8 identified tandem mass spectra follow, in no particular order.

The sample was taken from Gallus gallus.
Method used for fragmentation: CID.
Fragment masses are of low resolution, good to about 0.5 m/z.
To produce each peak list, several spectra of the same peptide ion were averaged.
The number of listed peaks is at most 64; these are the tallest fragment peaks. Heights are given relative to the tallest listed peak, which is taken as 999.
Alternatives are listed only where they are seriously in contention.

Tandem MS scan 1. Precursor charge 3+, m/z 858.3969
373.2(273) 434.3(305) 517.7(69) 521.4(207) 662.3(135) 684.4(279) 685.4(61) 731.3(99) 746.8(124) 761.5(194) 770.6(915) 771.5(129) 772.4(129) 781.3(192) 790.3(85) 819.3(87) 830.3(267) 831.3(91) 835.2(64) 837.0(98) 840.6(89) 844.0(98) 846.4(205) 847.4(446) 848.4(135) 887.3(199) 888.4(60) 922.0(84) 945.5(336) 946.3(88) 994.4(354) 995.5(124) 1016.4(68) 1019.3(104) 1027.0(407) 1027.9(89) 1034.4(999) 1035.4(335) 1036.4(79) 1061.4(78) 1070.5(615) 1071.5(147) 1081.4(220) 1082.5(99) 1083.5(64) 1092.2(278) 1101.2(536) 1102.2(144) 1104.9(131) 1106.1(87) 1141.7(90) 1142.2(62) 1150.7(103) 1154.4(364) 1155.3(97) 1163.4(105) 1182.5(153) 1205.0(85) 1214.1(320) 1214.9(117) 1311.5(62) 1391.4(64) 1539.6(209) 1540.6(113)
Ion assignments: {"b3": 373.2, "y4": 434.3, "b9++": 517.7, "y6": 684.4, "y6 M+1": 685.4, "b6": 731.3, "b13++": 746.8, "y13++": 770.6, "b14-H2O++": 781.3, "b14++": 790.3, "b7": 830.3, "b7 M+1": 831.3, "y14++": 844.0, "y7": 847.4, "y7 M+1": 848.4, "b8": 887.3, "b8 M+1": 888.4, "y16++": 922.0, "b16++": 945.5, "y8": 994.4, "y8 M+1": 995.5, "b9-H2O": 1016.4, "b17++": 1027.0, "b9": 1034.4, "b9 M+1": 1035.4, "b18-H2O++": 1061.4, "b18++": 1070.5, "y9": 1081.4, "y9 M+1": 1082.5, "y19++": 1101.2, "b19-H2O++": 1104.9, "y20-H2O++": 1141.7, "y20++": 1150.7, "b20-H2O++": 1154.4, "b20++": 1163.4, "y10": 1182.5, "b21-H2O++": 1205.0, "b21++": 1214.1, "y11": 1311.5, "b12": 1391.4, "y13": 1539.6, "y13 M+1": 1540.6}
ID: C(cam)IVPTC(cam)VGFPMETSFYYSSVTK [0.99]
Formula: C116H173N25O35S3

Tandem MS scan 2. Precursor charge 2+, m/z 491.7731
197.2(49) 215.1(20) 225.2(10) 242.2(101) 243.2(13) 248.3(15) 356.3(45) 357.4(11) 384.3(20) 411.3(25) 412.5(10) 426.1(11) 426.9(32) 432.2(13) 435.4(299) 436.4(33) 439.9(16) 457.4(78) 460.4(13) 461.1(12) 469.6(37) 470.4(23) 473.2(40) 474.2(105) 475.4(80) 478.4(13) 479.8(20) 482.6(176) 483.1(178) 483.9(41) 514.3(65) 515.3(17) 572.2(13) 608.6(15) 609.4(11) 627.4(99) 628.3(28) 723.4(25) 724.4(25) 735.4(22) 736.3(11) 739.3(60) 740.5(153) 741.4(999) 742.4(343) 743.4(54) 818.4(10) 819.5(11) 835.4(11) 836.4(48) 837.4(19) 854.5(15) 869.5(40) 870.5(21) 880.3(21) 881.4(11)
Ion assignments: {"b2": 242.2, "b3": 356.3, "b3 M+1": 357.4, "y3": 411.3, "y7++": 435.4, "parent-H2O++": 483.1, "y4": 514.3, "y4 M+1": 515.3, "y5": 627.4, "y5 M+1": 628.3, "y6-H2O": 723.4, "y6-NH3": 724.4, "b6": 735.4, "b6 M+1": 736.3, "y6": 741.4, "y6 M+1": 742.4, "b7": 836.4, "b7 M+1": 837.4, "y7": 869.5, "y7 M+1": 870.5}
ID: IKNLCYTK [0.99]
Formula: C44H75N11O12S

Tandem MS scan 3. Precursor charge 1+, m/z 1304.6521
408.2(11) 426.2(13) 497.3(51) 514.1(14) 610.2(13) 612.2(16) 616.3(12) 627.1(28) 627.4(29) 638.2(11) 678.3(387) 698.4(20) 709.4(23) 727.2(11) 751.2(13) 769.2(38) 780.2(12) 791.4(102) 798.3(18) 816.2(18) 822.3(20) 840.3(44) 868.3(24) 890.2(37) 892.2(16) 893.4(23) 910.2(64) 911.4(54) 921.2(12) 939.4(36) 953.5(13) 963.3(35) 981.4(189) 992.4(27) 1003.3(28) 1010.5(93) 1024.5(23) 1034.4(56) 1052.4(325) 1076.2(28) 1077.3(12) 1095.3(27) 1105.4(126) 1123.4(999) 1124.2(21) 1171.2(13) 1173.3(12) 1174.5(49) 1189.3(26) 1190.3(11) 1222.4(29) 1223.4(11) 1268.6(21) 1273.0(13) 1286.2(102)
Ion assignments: {"y7": 678.3, "y8": 791.4, "b9-H2O": 963.3, "b9": 981.4, "b10-H2O": 1034.4, "b10": 1052.4, "b11-H2O": 1105.4, "b11": 1123.4}
ID: DWLVIPDAAAAY [0.99]
Formula: C62H89N13O18

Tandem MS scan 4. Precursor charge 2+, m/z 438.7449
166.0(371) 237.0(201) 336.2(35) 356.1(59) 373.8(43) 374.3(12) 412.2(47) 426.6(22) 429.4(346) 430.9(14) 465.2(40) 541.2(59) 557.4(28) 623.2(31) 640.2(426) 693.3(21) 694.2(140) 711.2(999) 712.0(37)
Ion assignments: {"y1": 166.0, "y2": 237.0, "y3": 336.2, "b4": 412.2, "parent-H2O++": 429.4, "y4": 465.2, "b5": 541.2, "b6-NH3": 623.2, "b6": 640.2, "b7-H2O": 693.3, "b7-NH3": 694.2, "b7": 711.2}
ID: ILGQEVAF [0.99]
Formula: C41H65N9O12

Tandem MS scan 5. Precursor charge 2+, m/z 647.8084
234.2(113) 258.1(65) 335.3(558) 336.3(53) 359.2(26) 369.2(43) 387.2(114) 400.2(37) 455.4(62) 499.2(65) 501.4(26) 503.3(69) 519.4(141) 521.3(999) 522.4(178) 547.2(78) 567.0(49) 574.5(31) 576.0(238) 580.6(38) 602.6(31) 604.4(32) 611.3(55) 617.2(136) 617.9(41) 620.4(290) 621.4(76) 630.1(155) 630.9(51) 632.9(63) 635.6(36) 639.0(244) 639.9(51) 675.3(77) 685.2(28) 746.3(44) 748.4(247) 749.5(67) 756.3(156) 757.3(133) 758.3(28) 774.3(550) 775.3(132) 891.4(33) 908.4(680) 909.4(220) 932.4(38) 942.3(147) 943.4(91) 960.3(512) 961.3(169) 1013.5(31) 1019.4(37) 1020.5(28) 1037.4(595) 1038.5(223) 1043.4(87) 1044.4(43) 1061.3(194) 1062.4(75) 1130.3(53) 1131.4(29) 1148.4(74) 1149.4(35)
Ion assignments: {"y2": 234.2, "b3": 258.1, "y3": 335.3, "a4": 359.2, "b4-H2O": 369.2, "b4": 387.2, "y4-H2O": 503.3, "y8++": 519.4, "y4": 521.3, "y4 M+1": 522.4, "b5": 547.2, "y9++": 576.0, "y10++": 604.4, "y5": 620.4, "y5 M+1": 621.4, "parent-H2O++": 639.0, "b6": 675.3, "y6": 748.4, "y6 M+1": 749.5, "b7-H2O": 756.3, "b7": 774.3, "b7 M+1": 775.3, "y7-NH3": 891.4, "y7": 908.4, "y7 M+1": 909.4, "a8": 932.4, "b8-H2O": 942.3, "b8": 960.3, "b8 M+1": 961.3, "y8-H2O": 1019.4, "y8": 1037.4, "y8 M+1": 1038.5, "b9-H2O": 1043.4, "b9": 1061.3, "b9 M+1": 1062.4, "b10": 1148.4, "b10 M+1": 1149.4}
ID: SGIEC(cam)QVWTSK [0.99]
Formula: C55H87N15O19S

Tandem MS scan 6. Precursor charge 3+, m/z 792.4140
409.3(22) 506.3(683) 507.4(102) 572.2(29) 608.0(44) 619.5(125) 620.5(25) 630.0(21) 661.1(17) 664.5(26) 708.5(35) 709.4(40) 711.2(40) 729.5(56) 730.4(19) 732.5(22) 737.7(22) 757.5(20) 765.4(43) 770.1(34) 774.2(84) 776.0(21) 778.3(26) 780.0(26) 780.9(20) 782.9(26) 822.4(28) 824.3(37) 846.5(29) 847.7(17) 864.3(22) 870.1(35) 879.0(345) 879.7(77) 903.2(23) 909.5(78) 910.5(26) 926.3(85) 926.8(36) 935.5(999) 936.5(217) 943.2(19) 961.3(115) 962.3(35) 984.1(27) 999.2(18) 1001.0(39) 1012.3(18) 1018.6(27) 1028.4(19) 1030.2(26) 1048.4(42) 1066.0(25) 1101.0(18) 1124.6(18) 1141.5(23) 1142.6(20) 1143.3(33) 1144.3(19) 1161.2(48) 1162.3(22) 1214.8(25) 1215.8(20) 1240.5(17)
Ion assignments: {"y3": 409.3, "y4": 506.3, "y4 M+1": 507.4, "y11++": 608.0, "y5": 619.5, "y5 M+1": 620.5, "y12++": 664.5, "y6": 732.5, "b16++": 822.4, "y7": 846.5, "b17++": 879.0, "b18-H2O++": 926.3, "b18++": 935.5, "b9": 961.3, "b9 M+1": 962.3, "b19++": 984.1, "y9": 1018.6, "b10": 1048.4, "y11": 1214.8, "y11 M+1": 1215.8}
ID: EGDQSLVTMSLPVTANLIPSFR [0.99]
Formula: C104H171N27O34S

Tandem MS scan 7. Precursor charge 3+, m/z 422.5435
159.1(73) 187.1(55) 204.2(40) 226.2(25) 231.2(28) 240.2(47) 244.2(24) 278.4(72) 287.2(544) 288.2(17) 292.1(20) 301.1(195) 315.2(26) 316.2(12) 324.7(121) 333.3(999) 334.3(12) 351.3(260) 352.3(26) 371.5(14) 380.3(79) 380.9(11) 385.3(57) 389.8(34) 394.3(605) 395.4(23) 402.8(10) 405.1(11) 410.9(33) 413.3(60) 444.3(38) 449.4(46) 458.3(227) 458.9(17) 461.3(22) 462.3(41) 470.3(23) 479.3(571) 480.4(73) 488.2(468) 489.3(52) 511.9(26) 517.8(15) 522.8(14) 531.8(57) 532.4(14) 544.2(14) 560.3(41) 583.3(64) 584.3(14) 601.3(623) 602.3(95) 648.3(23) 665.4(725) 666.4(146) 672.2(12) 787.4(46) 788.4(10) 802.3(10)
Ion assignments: {"imm. W": 159.1, "y2-NH3": 187.1, "y2": 204.2, "b2-H2O": 226.2, "y4++": 240.2, "b2": 244.2, "b5++": 301.1, "y5++": 333.3, "y3": 351.3, "y3 M+1": 352.3, "y6++": 389.8, "b6++": 394.3, "b7++": 458.3, "y4-H2O": 461.3, "y4-NH3": 462.3, "b4-H2O": 470.3, "y4": 479.3, "y4 M+1": 480.4, "b4": 488.2, "b4 M+1": 489.3, "y8++": 511.9, "b8++": 531.8, "b9++": 560.3, "b5-H2O": 583.3, "b5": 601.3, "b5 M+1": 602.3, "y5-NH3": 648.3, "y5": 665.4, "y5 M+1": 666.4, "b6": 787.4, "b6 M+1": 788.4}
ID: DKDEIWQFGK [0.99]
Formula: C58H84N14O18

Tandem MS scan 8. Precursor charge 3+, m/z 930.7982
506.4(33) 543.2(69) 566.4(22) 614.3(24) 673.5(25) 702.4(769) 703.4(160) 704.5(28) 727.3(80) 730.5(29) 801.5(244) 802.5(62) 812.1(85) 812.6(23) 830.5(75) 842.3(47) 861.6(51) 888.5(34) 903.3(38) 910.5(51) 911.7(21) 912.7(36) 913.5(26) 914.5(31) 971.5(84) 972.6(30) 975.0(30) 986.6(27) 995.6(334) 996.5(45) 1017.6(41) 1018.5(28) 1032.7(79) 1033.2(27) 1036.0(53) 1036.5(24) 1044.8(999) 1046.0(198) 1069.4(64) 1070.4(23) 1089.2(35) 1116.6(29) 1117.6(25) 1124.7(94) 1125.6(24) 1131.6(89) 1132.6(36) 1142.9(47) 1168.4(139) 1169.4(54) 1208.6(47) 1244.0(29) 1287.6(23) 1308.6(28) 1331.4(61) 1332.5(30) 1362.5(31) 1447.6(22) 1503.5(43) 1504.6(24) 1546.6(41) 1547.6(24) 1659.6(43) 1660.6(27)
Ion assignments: {"b6": 543.2, "b7": 614.3, "y6": 702.4, "y6 M+1": 703.4, "b8": 727.3, "y14++": 730.5, "y7": 801.5, "y7 M+1": 802.5, "y15++": 812.1, "b18++": 830.5, "b9": 842.3, "y16++": 861.6, "b19++": 910.5, "y8": 914.5, "y9": 971.5, "y9 M+1": 972.6, "y19++": 975.0, "b21++": 995.6, "y20++": 1032.7, "b22++": 1044.8, "b12": 1069.4, "b12 M+1": 1070.4, "y21++": 1089.2, "y22++": 1124.7, "y10": 1131.6, "y10 M+1": 1132.6, "b13": 1168.4, "b13 M+1": 1169.4, "b25++": 1208.6, "y12": 1287.6, "b27++": 1308.6}
ID: GEADAVALDGGLVYTAGVC(cam)GLVPVMAER [0.99]
Formula: C120H196N32O40S2